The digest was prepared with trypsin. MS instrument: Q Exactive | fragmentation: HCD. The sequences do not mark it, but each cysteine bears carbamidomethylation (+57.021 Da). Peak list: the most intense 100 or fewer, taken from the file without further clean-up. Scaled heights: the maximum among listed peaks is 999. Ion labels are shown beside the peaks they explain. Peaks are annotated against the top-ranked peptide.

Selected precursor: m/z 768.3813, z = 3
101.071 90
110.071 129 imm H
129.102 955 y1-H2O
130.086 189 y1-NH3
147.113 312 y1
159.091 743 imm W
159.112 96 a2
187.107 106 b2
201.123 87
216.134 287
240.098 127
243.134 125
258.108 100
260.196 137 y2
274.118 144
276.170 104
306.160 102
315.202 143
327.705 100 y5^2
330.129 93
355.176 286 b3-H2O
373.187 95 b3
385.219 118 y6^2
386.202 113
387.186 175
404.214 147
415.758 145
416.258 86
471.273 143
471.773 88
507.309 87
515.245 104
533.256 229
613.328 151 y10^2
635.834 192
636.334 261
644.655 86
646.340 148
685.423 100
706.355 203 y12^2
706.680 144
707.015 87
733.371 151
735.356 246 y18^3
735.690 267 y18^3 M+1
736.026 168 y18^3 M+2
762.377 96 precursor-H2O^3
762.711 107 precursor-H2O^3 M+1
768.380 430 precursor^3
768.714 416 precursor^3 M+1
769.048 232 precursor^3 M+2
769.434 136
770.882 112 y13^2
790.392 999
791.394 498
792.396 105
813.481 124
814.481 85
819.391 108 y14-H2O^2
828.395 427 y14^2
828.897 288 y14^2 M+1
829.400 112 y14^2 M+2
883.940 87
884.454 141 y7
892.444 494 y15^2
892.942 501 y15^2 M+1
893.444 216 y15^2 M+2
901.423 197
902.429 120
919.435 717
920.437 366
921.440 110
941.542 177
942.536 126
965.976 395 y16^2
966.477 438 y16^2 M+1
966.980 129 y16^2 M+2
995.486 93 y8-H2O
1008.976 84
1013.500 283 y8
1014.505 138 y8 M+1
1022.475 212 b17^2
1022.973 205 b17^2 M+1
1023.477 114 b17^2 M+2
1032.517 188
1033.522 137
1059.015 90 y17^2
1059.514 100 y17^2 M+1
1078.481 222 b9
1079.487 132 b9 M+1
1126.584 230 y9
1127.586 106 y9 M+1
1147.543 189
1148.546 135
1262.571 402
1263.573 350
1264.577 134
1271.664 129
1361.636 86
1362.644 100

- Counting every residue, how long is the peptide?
  19 residues long.

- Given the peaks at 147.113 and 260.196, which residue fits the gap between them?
  They sit 113.083 apart, and that matches leucine or isoleucine (L/I) (residue mass 113.084).

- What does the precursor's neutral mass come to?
  It is 2302.122 Da, since (m/z − 1.00728) × 3 gives that value.

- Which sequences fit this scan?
  VSWFKDEADVLEDDRTHIK - confident, 99%
Probably mixed in: SKVKLEQQVDDLEGSLEQEK (3+), giving b2 at 216.134 | b3 at 315.202 | y3 at 404.214 | y4 at 533.256 | y5 at 646.340 | b6 at 685.423 | y6 at 733.371 | y7 at 790.392 | b7 at 813.481 | y8 at 919.435 | b8 at 941.542 | y9 at 1032.517 | y10 at 1147.543 | y11 at 1262.571 | y12 at 1361.636